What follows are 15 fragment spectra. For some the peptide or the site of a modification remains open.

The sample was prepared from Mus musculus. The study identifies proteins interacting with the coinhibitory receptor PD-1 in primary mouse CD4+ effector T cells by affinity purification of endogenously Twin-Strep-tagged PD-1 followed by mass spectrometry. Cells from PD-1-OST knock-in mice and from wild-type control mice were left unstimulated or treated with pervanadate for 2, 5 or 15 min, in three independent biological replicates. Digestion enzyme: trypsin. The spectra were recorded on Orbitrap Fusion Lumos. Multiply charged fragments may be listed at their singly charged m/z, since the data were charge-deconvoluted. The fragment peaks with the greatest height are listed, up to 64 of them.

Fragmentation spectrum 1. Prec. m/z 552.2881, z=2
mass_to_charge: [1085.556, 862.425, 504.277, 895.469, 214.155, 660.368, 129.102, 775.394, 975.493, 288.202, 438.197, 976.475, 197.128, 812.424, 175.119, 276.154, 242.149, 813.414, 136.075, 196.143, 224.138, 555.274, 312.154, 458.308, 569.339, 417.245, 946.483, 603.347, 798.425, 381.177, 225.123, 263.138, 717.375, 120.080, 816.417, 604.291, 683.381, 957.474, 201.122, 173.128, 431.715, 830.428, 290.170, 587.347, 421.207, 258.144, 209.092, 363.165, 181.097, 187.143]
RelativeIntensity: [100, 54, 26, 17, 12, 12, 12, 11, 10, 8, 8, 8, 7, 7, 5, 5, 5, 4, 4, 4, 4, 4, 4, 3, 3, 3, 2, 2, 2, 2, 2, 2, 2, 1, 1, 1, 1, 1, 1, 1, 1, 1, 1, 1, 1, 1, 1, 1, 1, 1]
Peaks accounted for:
- 173.128: internal LS-CO
- 175.119: y1+
- 201.122: internal LS
- 214.155: a2+
- 224.138: b2-H2O+
- 225.123: b2-NH3+
- 242.149: b2+
- 288.202: y2+
- 312.154: b3-NH3+
- 417.245: y3+
- 431.715: y8++
- 504.277: y4+
- 603.347: y5+
- 660.368: y6+
- 775.394: y7+
- 862.425: y8+
Shortlist: {"QLSS(fo)GVSEIR": 0.90}

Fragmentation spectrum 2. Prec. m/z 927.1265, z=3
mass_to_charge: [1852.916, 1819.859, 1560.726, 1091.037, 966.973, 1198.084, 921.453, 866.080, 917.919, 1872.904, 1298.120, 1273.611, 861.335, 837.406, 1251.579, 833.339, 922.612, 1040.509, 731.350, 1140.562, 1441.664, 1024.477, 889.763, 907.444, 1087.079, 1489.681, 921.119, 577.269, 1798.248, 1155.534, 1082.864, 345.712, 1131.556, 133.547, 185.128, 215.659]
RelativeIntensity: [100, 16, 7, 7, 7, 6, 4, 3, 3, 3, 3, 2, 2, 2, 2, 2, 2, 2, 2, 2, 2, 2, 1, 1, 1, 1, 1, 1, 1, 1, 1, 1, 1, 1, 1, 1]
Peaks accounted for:
- 185.128: b2+
- 837.406: b16++
- 907.444: y8+
- 921.119: parent-H2O+++
- 921.453: parent-NH3+++
- 966.973: y18++
- 1040.509: y19++
- 1091.037: y20++
- 1131.556: y21-H2O++
- 1140.562: y21++
- 1198.084: y22++
- 1251.579: b12+
- 1273.611: b24++
- 1298.120: y24++
- 1489.681: b14+
- 1560.726: b15+
- 1819.859: y17+
- 1872.904: b18+
Shortlist: {"LAAEDVTFIGPDTHAIQAMGDKIESK with a sodium ion in place of a proton (+21.982 Da); the site is not settled": 0.90}

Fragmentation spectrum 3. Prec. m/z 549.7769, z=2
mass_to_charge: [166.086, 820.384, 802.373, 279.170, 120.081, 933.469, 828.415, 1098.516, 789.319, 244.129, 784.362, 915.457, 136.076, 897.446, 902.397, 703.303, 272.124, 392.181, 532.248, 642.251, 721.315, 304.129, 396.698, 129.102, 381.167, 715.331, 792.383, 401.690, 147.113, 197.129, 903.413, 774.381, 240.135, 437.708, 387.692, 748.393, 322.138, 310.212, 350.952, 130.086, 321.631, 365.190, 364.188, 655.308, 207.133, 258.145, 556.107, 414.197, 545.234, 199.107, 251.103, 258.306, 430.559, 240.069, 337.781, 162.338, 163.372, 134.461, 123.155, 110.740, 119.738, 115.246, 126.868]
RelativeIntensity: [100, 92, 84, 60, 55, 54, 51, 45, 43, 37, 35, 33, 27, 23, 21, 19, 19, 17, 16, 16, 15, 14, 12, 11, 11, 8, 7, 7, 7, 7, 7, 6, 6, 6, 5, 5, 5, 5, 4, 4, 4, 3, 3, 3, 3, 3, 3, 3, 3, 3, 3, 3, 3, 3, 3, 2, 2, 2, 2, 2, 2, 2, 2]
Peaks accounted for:
- 120.081: F immonium
- 166.086: y1+
- 240.135: b2-H2O+
- 244.129: internal KD
- 258.145: b2+
- 279.170: y2+
- 401.690: b8-H2O++
- 703.303: b7-H2O+
- 721.315: b7+
- 792.383: a8+
- 802.373: b8-H2O+
- 820.384: b8+
- 915.457: b9-H2O+
- 933.469: b9+
Shortlist: {"EKDGFGSVLF": 0.70}

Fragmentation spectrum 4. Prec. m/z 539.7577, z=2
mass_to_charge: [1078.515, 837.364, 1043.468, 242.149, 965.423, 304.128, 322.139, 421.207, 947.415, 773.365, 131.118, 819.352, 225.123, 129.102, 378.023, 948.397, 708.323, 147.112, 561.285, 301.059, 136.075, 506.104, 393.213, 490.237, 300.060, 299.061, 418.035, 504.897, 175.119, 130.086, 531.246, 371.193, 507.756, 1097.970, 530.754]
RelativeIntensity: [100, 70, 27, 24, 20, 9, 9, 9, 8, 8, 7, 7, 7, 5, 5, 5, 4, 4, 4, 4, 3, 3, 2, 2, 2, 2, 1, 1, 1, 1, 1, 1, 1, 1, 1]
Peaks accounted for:
- 129.102: y1-H2O+
- 130.086: y1-NH3+
- 147.112: y1+
- 225.123: b2-NH3+
- 242.149: b2+
- 371.193: b3+
- 507.756: parent-CH4SO++
- 530.754: parent-H2O++
- 531.246: parent-NH3++
- 561.285: y5+
- 708.323: y6+
- 773.365: y7-CH4SO+
- 819.352: y7-H2O+
- 837.364: y7+
- 947.415: y8-H2O+
- 948.397: y8-NH3+
- 965.423: y8+
Shortlist: {"LQEM(ox)ES(fo)AVK": 0.85}

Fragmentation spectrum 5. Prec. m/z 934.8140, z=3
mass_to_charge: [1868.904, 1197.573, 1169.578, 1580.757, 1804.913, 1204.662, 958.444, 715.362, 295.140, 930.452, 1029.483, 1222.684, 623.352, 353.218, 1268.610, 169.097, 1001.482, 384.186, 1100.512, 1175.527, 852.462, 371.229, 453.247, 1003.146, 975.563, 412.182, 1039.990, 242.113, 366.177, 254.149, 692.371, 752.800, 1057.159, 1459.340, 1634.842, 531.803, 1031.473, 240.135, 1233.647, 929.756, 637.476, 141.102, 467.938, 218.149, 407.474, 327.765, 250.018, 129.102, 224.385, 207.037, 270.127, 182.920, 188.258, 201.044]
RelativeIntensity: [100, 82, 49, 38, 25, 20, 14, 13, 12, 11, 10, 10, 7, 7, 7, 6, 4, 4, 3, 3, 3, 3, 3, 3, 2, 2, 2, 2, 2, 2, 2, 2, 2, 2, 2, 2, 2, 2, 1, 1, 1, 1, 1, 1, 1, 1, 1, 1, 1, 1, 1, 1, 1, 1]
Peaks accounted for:
- 129.102: y1-H2O+
- 141.102: internal PA-CO
- 169.097: internal PA
- 240.135: internal AAP
- 242.113: internal PGS
- 254.149: b3-H2O+
- 353.218: b4-H2O+
- 371.229: b4+
- 384.186: internal PGSAA
- 412.182: internal PAAGS(fo)
- 453.247: internal PAGGAV
- 715.362: y7+
- 958.444: y10+
- 975.563: b12-H2O+
- 1029.483: y11+
- 1100.512: y12+
- 1197.573: y13+
- 1204.662: b15-H2O+
- 1222.684: b15+
- 1268.610: y14+
- 1580.757: y18+
Shortlist: {"LASVPAGGAVAVSAAPGSAAPAAGS(fo)APAAAEEK": 0.35}

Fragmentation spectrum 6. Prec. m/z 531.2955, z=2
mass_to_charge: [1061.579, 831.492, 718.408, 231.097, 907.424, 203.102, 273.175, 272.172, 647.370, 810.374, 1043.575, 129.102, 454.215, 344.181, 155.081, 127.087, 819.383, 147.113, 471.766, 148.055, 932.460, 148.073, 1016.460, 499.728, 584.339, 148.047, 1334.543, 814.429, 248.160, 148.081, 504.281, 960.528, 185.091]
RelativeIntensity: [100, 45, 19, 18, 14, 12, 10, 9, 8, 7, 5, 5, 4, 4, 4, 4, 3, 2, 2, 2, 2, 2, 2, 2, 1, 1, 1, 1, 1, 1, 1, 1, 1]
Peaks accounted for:
- 129.102: y1-H2O+
- 147.113: y1+
- 203.102: a2+
- 231.097: b2+
- 248.160: y2+
- 344.181: b3+
- 471.766: y8-H2O++
- 647.370: y5+
- 718.408: y6+
- 814.429: b7+
- 831.492: y7+
- 960.528: y8+
- 1061.579: parent+
Shortlist: {"TELADK(cam)VTK": 0.40, "TELAD(cam)KVTK": 0.35}

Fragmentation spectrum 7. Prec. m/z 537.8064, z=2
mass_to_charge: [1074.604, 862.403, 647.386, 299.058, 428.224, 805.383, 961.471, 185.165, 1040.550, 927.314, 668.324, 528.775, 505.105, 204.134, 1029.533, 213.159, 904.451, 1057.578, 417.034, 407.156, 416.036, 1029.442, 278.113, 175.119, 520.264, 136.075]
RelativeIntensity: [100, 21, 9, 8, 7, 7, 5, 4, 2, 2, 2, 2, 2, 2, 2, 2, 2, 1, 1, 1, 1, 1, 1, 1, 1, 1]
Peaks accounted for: none made
Shortlist: no confident match

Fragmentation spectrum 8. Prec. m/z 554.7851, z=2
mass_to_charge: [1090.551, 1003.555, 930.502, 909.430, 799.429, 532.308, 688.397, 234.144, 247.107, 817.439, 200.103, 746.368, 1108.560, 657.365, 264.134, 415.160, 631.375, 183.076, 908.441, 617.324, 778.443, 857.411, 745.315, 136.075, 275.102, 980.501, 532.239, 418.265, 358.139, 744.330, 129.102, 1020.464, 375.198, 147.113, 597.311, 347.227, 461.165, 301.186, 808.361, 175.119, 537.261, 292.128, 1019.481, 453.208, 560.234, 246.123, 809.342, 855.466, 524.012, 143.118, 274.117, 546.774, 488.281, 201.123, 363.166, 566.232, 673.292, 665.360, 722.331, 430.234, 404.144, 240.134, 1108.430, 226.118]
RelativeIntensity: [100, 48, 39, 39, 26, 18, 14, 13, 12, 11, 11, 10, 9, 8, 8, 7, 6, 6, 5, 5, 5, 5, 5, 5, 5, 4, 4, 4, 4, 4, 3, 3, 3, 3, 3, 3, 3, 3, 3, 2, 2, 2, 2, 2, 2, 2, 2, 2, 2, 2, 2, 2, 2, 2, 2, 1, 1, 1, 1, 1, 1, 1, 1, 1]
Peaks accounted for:
- 129.102: y1-H2O+
- 136.075: Y immonium
- 147.113: y1+
- 234.144: y2+
- 264.134: a2+
- 274.117: b2-H2O+
- 275.102: b2-NH3+
- 292.128: b2+
- 347.227: y3+
- 404.144: b3-NH3+
- 418.265: y4+
- 461.165: b4-NH3+
- 532.308: y5+
- 560.234: b5-NH3+
- 631.375: y6+
- 673.292: b6-H2O+
- 688.397: y7+
- 744.330: b7-H2O+
- 745.315: b7-NH3+
- 799.429: y8-H2O+
- 817.439: y8+
- 857.411: b8-H2O+
- 980.501: y9+
- 1108.560: parent+
Shortlist: {"QYT(fo)GVNAISK": 0.90}

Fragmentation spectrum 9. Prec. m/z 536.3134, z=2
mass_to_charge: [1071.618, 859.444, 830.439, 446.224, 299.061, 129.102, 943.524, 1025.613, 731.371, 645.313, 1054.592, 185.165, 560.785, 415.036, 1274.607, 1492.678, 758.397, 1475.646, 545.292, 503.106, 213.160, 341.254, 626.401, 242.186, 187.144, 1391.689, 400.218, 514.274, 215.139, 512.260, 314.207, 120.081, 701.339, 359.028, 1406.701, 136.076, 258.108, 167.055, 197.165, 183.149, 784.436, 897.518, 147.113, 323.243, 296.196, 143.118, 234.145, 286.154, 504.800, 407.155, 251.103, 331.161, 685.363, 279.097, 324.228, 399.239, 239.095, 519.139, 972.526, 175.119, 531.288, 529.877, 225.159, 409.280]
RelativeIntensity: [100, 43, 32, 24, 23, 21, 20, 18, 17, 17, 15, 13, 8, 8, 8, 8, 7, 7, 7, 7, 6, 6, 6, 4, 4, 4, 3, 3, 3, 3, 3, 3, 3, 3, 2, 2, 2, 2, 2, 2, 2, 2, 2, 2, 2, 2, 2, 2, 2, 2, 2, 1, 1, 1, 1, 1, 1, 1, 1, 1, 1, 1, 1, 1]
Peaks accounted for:
- 129.102: y1-H2O+
- 147.113: y1+
- 225.159: b2-NH3+
- 234.145: y2+
- 242.186: b2+
- 323.243: b3-H2O+
- 324.228: b3-NH3+
- 331.161: y3-H2O+
- 341.254: b3+
- 399.239: internal LVW
- 446.224: y4+
- 545.292: y5+
- 626.401: b5+
- 731.371: y6+
- 830.439: y7+
- 943.524: y8+
- 1071.618: parent+
Shortlist: {"KLVWVPS(fo)SK": 0.85}

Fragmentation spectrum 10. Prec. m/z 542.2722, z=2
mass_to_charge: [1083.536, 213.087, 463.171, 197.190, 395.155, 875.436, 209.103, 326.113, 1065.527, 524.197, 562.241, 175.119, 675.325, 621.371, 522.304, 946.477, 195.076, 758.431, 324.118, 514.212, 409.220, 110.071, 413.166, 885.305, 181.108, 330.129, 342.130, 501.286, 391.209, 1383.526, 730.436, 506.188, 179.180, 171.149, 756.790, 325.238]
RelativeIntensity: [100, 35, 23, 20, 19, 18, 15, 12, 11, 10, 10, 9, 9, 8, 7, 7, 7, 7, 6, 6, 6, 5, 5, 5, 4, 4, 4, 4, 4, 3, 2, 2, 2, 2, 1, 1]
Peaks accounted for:
- 110.071: H immonium
- 175.119: y1+
- 181.108: a2+
- 209.103: b2+
- 326.113: y2+
- 391.209: b4-H2O+
- 409.220: b4+
- 463.171: y3+
- 522.304: b5+
- 562.241: y4+
- 621.371: b6+
- 675.325: y5+
- 730.436: a7+
- 758.431: b7+
- 875.436: y7+
- 946.477: y8+
- 1083.536: parent+
Shortlist: {"HASILVHC(triox)R": 0.90}

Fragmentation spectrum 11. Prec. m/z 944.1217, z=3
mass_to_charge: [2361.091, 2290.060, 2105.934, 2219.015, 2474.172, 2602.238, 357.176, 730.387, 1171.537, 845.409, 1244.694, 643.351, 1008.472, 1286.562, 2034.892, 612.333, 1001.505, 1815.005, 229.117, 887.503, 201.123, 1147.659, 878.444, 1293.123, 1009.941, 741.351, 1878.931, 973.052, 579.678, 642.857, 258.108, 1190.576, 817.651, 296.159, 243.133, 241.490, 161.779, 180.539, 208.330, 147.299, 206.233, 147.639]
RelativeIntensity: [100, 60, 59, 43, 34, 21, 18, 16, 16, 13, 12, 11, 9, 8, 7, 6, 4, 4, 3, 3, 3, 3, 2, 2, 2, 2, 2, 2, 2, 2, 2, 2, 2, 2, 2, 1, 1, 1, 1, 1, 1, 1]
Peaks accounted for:
- 201.123: a2+
- 229.117: b2+
- 243.133: internal EL
- 258.108: internal EQ
- 357.176: b3+
- 612.333: b6+
- 643.351: y6+
- 730.387: y7+
- 845.409: y8+
- 1008.472: y9+
- 1171.537: y10+
- 1286.562: y11+
- 2034.892: y17+
- 2105.934: y18+
- 2219.015: y19+
- 2290.060: y20+
- 2361.091: y21+
- 2474.172: y22+
- 2602.238: y23+
Shortlist: {"VEQIAAIAQELNELDYYDSPSVNAR, carrying a sodium ion in place of a proton (+21.982 Da) at an undetermined site": 0.90}

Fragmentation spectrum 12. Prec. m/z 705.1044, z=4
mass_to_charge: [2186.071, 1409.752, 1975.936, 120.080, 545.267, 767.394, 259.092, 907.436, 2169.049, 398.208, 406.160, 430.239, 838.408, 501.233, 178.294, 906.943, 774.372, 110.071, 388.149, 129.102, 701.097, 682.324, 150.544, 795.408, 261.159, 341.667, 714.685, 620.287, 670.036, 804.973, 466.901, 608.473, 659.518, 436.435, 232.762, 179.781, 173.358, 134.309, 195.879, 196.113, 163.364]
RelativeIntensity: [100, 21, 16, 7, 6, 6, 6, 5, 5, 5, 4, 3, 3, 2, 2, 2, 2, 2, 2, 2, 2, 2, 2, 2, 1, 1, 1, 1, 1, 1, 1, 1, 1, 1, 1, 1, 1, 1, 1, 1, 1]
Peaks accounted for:
- 110.071: H immonium
- 120.080: F immonium
- 259.092: b2+
- 261.159: internal FL
- 341.667: y6++
- 388.149: b3-H2O+
- 398.208: y7++
- 406.160: b3+
- 430.239: y4+
- 501.233: b4-H2O+
- 545.267: y5+
- 682.324: y6+
- 795.408: y7+
- 838.408: y15++
- 906.943: y16++
- 1975.936: y17+
- 2169.049: y19-NH3+
- 2186.071: y19+
Shortlist: {"EEFLIPIYHQVAVQFADLHDTPGR + a sodium ion in place of a proton (+21.982 Da) (site open)": 0.40}

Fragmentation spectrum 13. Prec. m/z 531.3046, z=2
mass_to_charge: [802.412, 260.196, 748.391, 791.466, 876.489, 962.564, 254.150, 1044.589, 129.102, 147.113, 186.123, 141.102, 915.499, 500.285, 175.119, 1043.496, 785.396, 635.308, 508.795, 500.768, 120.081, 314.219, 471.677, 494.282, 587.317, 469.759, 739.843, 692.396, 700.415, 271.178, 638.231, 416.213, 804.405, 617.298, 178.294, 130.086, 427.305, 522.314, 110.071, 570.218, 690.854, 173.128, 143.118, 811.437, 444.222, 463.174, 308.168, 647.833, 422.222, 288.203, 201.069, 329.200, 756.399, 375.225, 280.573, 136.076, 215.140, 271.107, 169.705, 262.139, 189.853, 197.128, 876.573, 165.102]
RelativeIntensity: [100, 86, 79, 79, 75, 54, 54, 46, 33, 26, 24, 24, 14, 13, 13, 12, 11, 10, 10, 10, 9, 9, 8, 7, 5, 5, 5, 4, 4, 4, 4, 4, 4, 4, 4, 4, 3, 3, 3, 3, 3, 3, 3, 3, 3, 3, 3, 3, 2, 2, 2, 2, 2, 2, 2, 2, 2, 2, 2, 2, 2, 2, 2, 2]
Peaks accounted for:
- 129.102: y1-H2O+
- 130.086: y1-NH3+
- 147.113: y1+
- 186.123: b1+
- 260.196: y2+
- 314.219: b2+
- 375.225: y3+
- 427.305: b3+
- 617.298: y5-H2O+
- 635.308: y5+
- 748.391: y6+
- 785.396: b6-NH3+
- 802.412: b6+
- 876.489: y7+
- 915.499: b7+
Shortlist: {"(cam)-KKLEMDLK": 0.50, "K(cam)KLEMDLK": 0.40}

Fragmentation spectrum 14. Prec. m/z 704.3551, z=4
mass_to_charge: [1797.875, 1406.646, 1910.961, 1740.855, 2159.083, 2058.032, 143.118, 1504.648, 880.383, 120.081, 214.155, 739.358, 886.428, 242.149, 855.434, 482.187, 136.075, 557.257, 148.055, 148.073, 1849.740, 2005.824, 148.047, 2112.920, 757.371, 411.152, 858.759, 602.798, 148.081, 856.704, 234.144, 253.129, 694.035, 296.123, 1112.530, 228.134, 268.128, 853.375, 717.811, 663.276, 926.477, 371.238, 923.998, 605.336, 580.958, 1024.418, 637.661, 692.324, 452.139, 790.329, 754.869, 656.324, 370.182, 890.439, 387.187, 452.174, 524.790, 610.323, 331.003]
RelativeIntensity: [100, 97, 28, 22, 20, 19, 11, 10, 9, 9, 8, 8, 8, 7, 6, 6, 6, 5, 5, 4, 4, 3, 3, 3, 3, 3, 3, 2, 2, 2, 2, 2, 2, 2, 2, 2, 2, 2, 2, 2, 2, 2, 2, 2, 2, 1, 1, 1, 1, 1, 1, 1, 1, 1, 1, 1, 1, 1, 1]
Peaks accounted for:
- 120.081: F immonium
- 143.118: a1+
- 214.155: a2+
- 234.144: y2+
- 242.149: b2+
- 557.257: b5+
- 580.958: y16+++
- 610.323: y11++
- 637.661: y18+++
- 656.324: b6+
- 739.358: b7-H2O+
- 757.371: b7+
- 886.428: b8-H2O+
- 1740.855: y16+
- 1797.875: y17+
- 1910.961: y18+
- 2058.032: y19+
- 2159.083: y20+
Shortlist: {"(cam)-LAAEDVTFIGPDTHAIQAMGDKIESK": 0.35}

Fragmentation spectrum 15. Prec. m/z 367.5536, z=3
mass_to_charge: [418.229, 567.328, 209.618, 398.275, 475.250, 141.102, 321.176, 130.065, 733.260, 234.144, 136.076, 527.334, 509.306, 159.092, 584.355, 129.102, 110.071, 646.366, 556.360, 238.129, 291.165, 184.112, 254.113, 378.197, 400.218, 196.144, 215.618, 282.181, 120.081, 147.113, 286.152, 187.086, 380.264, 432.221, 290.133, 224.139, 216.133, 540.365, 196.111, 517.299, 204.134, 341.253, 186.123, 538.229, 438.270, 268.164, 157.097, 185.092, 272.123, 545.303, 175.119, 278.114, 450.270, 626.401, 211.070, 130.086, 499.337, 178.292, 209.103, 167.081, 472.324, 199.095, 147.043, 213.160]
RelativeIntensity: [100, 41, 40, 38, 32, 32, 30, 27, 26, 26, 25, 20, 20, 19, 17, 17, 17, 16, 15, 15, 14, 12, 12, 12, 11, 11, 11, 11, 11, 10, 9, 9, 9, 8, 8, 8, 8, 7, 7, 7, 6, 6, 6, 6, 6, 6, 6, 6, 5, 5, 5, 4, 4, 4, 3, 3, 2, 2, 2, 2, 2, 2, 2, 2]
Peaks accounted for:
- 129.102: y1-H2O+
- 130.086: y1-NH3+
- 141.102: b2-H2O++
- 147.113: y1+
- 157.097: internal PS-CO
- 159.092: W immonium
- 167.081: internal PS-H2O
- 185.092: internal PS
- 186.123: b1+
- 209.618: y4++
- 213.160: internal LV
- 216.133: y2-H2O+
- 234.144: y2+
- 254.113: internal PSS-H2O
- 272.123: internal PSS
- 282.181: b2-NH3+
- 286.152: internal VW
- 321.176: y3+
- 380.264: b3-H2O+
- 398.275: b3+
- 400.218: y4-H2O+
- 418.229: y4+
- 517.299: y5+
- 556.360: a4+
- 567.328: b4-NH3+
- 584.355: b4+
Shortlist: {"(cam)-KLVWVPSSK": 0.80, "K(cam)LVWVPSSK": 0.10}